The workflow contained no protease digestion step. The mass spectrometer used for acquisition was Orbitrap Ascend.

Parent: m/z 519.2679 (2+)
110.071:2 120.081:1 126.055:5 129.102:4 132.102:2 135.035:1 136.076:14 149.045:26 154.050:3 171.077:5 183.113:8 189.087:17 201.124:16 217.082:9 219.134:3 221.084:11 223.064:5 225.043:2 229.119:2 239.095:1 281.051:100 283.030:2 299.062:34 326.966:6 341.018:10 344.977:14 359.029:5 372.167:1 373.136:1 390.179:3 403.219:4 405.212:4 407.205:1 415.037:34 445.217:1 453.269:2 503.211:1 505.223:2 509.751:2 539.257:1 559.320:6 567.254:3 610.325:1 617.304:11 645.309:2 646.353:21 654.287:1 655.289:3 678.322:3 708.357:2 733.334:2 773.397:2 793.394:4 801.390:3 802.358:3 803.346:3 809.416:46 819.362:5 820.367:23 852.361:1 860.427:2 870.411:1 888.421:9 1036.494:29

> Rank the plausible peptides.
EVYSRPSSL - 99%

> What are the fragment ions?
y1 (132.102), y2 (219.134), y4 (403.219), y5 (559.320), y6 (646.353), y7 (809.416), y7++ (405.212), b2 (229.119), b5-H2O (617.304), b7-H2O (801.390), b8-H2O (888.421), a2 (201.124), int(YSR) (407.205), immonium Y (136.076)